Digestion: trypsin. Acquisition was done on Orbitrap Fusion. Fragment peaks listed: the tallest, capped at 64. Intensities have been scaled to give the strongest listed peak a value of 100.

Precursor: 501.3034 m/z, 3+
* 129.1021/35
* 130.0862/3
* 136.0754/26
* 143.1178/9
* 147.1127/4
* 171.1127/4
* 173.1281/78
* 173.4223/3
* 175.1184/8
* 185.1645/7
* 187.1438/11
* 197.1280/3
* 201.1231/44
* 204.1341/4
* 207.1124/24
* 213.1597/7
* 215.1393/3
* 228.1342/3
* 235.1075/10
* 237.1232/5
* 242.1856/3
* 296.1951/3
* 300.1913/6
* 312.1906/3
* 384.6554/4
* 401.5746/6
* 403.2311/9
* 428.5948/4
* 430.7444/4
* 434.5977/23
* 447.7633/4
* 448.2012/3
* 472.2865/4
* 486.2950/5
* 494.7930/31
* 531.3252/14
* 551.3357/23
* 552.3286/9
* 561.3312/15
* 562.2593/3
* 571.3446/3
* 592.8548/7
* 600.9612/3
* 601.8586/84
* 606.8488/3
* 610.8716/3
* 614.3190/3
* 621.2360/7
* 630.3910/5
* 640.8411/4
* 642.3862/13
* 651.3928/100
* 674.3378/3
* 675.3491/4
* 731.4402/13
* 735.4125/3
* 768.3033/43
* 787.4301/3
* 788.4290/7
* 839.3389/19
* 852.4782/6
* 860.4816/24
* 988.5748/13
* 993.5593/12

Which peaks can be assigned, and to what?
y1+ +R: 175.1184
y3+ +VE: 403.2311
y4+ +K: 531.3252
y5+ +V: 630.3910
y6+ +T: 731.4402
y7+ +E: 860.4816
y7++: 430.7444
y8+ +K: 988.5748
y8++: 494.7930
y9++ +I: 551.3357
y10++ +T: 601.8586
y10+++: 401.5746
y11++ +V: 651.3928
y11+++: 434.5977
b2+ +SL: 201.1231
b3+ +V: 300.1913
b9++: 486.2950
y10-H2O++: 592.8548
y11-H2O++: 642.3862
a2+: 173.1281
LV-CO internal: 185.1645
TI-CO internal: 187.1438
TI-H2O internal: 197.1280
LV internal: 213.1597
TI internal: 215.1393
IK internal: 242.1856

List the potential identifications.
SLVTIKETVKVER - 99%